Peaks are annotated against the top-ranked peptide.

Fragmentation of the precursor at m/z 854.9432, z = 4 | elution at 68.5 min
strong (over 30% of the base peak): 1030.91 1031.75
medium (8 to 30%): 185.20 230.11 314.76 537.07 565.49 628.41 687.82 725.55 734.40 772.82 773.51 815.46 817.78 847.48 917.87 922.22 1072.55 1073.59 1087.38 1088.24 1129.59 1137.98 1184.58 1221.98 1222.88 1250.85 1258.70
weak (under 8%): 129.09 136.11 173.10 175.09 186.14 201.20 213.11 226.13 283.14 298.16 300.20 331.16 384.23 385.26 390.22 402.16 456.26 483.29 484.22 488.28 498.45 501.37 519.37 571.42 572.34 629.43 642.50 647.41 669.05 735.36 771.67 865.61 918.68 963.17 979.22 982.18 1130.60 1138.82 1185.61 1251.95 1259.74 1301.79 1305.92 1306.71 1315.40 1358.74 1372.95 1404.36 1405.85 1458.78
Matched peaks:
175.09 y(1)
213.11 b(2)-NH3
230.11 b(2)
331.16 b(3)
384.23 b(4)-H2O
402.16 b(4)
483.29 b(5)-H2O
501.37 b(5)
571.42 y(5)-H2O
669.05 y(12) 2+
687.82 y(19) 3+
725.55 y(13) 2+ or y(20) 3+
817.78 y(15) 2+
917.87 y(17) 2+
982.18 y(18) 2+
1030.91 y(19) 2+
1087.38 y(20) 2+
1137.98 y(21) 2+
1221.98 y(23) 2+
Sequence: TQTAVASEEGPATLPEAEALLAQHAALRGEVER picked at isotope +1 - favoured, 70%; alternatively TQTAVASEEGPATLPEAEALLAQ[+0.9840]HAALRGEVER - outside chance, 10%; alternatively other - outside chance, 20%

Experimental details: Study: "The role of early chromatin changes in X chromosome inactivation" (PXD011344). Organism(s): Mus musculus. Sample conditions: strain: TX1072 female embryonic stem cell line or derived clone; material: embryonic stem cell nuclear extract; extract: anti-FLAG immunoprecipitation, on-bead digest. Digestion: trypsin. Fragment spectra were generated by HCD and measured on Orbitrap Fusion. Fragments were measured at unit resolution, so match them within 0.5 m/z.